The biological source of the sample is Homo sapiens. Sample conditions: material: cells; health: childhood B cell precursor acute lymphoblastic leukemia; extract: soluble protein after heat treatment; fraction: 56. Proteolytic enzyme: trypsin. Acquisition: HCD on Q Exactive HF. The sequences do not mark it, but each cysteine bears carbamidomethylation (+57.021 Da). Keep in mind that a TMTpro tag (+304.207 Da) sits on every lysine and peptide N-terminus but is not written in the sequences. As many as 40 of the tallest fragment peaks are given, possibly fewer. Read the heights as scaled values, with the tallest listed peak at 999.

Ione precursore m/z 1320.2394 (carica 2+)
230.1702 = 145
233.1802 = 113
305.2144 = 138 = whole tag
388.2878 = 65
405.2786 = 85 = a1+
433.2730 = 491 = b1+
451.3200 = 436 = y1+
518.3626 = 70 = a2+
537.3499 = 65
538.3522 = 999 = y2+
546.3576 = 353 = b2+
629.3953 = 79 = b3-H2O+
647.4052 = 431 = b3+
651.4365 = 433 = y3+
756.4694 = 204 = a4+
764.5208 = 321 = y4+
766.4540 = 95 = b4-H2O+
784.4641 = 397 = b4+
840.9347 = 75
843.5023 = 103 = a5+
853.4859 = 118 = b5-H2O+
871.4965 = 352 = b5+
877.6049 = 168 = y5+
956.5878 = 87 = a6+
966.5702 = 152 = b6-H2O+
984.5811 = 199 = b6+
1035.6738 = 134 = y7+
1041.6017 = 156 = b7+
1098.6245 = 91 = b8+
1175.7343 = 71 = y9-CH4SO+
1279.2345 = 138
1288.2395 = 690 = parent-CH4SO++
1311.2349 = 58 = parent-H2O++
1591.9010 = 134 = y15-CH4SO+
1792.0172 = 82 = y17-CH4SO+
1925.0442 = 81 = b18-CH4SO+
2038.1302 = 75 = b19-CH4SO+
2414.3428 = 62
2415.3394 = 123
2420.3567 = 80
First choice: QLTHSLGGGTGSGM[Oxidation]GTLLISK (about even) / QLTHSLGGGTGSGM[Oxidation]GTLLLSK (about even)
The I/L forms fit the peaks equally well.
Observed mass: 2638.464 Da